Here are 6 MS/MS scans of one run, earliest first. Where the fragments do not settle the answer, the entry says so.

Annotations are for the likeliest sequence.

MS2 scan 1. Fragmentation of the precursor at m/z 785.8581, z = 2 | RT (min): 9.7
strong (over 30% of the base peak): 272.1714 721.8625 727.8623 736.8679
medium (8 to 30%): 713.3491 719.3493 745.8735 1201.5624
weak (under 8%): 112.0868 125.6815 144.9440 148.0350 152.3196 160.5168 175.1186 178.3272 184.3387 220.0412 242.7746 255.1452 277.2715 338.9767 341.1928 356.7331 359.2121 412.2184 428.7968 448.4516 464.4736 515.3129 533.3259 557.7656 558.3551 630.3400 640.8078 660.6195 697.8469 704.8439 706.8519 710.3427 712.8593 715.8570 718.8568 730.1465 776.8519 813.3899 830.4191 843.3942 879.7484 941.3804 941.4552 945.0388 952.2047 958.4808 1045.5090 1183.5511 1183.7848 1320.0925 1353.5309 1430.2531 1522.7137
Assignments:
  112.0868 imm(R-NH3)
  175.1186 y1
  255.1452 y2-NH3
  272.1714 y2
  341.1928 y3-H3PO4
  359.2121 b1
  515.3129 b2
  557.7656 b8-H2O++
  630.3400 b3
  736.8679 precursor-H3PO4++
  776.8519 precursor-H2O++
  813.3899 b5-NH3
  830.4191 b5
  843.3942 y8-H3PO4
  941.4552 b6-NH3
  958.4808 b6
  1045.5090 b7
  1201.5624 b9-H3PO4
First choice: (+229.16)-ERDAEQSSS(+79.97)PR, 0.95

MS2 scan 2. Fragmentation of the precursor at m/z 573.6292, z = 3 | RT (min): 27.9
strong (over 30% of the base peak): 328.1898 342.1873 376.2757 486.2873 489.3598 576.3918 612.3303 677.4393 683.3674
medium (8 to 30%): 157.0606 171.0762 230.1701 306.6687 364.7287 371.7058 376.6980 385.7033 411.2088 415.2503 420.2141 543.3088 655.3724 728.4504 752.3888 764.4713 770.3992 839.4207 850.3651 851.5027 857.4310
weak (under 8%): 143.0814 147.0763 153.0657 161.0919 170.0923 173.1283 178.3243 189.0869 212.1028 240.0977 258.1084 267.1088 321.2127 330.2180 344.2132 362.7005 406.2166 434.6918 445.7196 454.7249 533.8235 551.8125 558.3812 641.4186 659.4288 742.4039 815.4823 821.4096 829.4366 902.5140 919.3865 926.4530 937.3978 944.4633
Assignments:
  143.0814 int AA
  161.0919 int ST-CO
  171.0762 int ST-H2O
  189.0869 int ST
  230.1701 cleaved tag
  330.2180 y4-H2O++
  344.2132 b1
  376.2757 y1
  415.2503 b2
  486.2873 b3
  489.3598 y2
  543.3088 b4
  558.3812 y3-H2O
  576.3918 y3
  612.3303 b5-H3PO4
  659.4288 y4-H2O
  677.4393 y4
  683.3674 b6-H3PO4
  764.4713 y5
  770.3992 b7-H3PO4
  850.3651 b7-H2O
  851.5027 y6
  857.4310 b8-H3PO4
  937.3978 b8-H2O
  944.4633 b9-H3PO4
First choice: (+229.16)-NAAGS(+79.97)ASSSTSLK(+229.16), 0.99

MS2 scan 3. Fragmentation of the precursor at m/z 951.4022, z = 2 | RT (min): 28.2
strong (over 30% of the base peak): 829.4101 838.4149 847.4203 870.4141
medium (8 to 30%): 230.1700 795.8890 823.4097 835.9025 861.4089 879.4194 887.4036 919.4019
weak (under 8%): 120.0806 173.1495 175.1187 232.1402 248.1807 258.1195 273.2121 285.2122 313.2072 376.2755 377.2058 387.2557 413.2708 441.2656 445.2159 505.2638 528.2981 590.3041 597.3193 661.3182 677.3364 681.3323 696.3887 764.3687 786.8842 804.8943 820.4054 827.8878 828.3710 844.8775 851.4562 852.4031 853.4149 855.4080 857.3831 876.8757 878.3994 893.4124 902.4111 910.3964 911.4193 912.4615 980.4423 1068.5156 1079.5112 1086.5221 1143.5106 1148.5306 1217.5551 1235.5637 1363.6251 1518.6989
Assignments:
  120.0806 imm(F)
  175.1187 y1
  230.1700 cleaved tag
  232.1402 y2
  377.2058 b1
  441.2656 b2-CH4SO
  505.2638 b2
  590.3041 y5-CH4SO
  661.3182 b4-H3PO4
  677.3364 y6-CH4SO
  764.3687 y7-CH4SO
  828.3710 y7
  847.4203 b6-H3PO4
  893.4124 y8-CH4SO
  902.4111 precursor-H3PO4++
  919.4019 precursor-CH4SO++
  980.4423 y9-CH4SO
  1079.5112 y10-CH4SO
  1143.5106 y10
First choice: (+229.16)-M(+15.99)QS(+79.97)SVSESSFQM(+15.99)GR, 0.50; else (+229.16)-M(+15.99)QSS(+79.97)VSESSFQM(+15.99)GR, 0.40

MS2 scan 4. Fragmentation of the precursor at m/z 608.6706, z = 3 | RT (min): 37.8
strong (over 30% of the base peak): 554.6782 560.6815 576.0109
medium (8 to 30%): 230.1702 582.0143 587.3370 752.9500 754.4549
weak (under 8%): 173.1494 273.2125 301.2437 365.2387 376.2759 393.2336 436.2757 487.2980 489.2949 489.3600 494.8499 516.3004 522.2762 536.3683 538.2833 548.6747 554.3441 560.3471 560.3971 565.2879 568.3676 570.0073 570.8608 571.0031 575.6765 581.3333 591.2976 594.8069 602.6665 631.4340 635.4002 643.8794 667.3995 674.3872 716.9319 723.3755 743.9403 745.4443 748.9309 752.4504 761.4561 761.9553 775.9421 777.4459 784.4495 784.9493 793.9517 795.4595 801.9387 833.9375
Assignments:
  230.1702 cleaved tag
  365.2387 a1
  376.2759 y1
  393.2336 b1
  489.3600 y2
  494.8499 y5++
  522.2762 b2
  536.3683 y6-CH4SO++
  560.3971 y3
  568.3676 y6++
  576.0109 precursor-H3PO4+++
  587.3370 precursor-CH4SO+++
  591.2976 b3-H3PO4
  602.6665 precursor-H2O+++
  631.4340 y4
  667.3995 y8-H3PO4++
First choice: (+229.16)-YES(+79.97)M(+15.99)K(+229.16)AALK(+229.16), 0.99

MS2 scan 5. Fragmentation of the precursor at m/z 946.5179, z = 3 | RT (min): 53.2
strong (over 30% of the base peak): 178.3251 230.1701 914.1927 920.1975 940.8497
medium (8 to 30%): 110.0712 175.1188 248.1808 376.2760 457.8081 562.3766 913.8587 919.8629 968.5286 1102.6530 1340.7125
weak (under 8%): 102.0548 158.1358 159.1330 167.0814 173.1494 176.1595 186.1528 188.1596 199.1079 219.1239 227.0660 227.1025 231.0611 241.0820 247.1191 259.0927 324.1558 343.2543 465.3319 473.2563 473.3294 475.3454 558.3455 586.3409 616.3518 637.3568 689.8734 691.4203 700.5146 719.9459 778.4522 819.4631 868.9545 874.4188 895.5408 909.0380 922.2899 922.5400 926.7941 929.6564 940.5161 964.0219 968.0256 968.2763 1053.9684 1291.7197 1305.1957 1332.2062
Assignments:
  102.0548 imm(E)
  230.1701 cleaved tag
  343.2543 b1
  376.2760 y1
  475.3454 y2
  562.3766 y3
  616.3518 b7++
  689.8734 y7++
  691.4203 y4
  700.5146 b2
  778.4522 y5
  909.0380 b10++
  913.8587 precursor-H3PO4+++
  940.5161 precursor-H2O+++
  940.8497 precursor-NH3+++
  1102.6530 b6
First choice: (+229.16)-LK(+229.16)GTEDEVEK(+229.16)Y(+79.97)SESVK(+229.16), 0.95

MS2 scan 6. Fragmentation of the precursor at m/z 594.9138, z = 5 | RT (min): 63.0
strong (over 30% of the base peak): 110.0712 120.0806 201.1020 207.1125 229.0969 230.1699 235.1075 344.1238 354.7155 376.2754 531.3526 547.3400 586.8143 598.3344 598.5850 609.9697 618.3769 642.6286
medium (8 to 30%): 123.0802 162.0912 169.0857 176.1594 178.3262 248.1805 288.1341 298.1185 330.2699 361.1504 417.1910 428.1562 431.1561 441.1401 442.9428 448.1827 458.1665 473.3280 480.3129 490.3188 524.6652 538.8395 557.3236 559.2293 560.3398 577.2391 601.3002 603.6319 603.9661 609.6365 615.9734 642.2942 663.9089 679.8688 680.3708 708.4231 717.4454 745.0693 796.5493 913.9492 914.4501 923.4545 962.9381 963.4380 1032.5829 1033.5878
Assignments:
  110.0712 imm(H)
  230.1699 cleaved tag
  354.7155 b4++
  376.2754 y1
  480.3129 b2
  490.3188 y2
  547.3400 y3
  598.3344 y9++
  618.3769 y4
  679.8688 b8++
  680.3708 b8++ isotope
  708.4231 b4
  717.4454 y5
  962.9381 b13-H2O++
  963.4380 b13-NH3++
First choice: (+229.16)-IHLDC(+45.99)SGK(+229.16)TSDNS(+79.97)IVVVAGNK(+229.16), 0.40; else (+229.16)-IHLDC(+45.99)SGK(+229.16)TS(+79.97)DNSIVVVAGNK(+229.16), 0.35; else (+229.16)-IHLDC(+45.99)SGK(+229.16)T(+79.97)SDNSIVVVAGNK(+229.16), 0.15

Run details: Organism(s): Mus musculus. The sample: strain: C57BL/6J; material: quadriceps muscle; extract: TiO2 phosphopeptide enrichment (acetyl-lysine flow-through); sex: male; mixed groups: young, aged, aged + Corylin, pooled reference. The proteins were cleaved with trypsin. What were the spectra measured on? Orbitrap Fusion Lumos.